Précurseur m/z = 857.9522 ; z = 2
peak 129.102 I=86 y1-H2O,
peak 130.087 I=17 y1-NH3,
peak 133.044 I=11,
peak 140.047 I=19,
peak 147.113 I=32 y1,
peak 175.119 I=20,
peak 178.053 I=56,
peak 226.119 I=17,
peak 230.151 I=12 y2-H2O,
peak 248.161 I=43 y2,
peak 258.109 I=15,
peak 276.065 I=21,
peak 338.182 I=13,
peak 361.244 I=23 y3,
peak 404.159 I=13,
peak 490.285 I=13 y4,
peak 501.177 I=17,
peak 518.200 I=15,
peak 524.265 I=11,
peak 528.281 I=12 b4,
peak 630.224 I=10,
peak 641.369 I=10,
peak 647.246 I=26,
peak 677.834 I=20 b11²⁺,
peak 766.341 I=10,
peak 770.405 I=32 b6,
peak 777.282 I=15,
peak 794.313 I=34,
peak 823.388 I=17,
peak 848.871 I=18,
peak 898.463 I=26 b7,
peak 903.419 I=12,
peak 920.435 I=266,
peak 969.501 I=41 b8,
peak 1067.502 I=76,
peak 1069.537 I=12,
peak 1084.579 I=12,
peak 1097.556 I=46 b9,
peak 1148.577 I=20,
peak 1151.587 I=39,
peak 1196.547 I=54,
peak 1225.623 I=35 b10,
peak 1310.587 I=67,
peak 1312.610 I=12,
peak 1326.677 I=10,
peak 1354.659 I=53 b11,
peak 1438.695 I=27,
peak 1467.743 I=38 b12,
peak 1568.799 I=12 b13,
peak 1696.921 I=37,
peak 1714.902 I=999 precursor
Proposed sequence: LREELEQAQQELTK
Assignment confidence: high, 99%
Next best: none
Modified residues: none; Error: +0.1 ppm; Source protein: Leucine zipper transcription factor-like protein 1 (NEMVEDRAFT_v1g91032, A7RRK9); Residues: 253-266; Observed mass: 1713.890 Da; Stretches of unproven order: L1-E4, L5-E6

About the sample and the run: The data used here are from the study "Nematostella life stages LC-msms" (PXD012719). Sample from Nematostella vectensis. Protease used: trypsin. Measured on Q Exactive. Note that fragments of known charge are reported as if singly charged.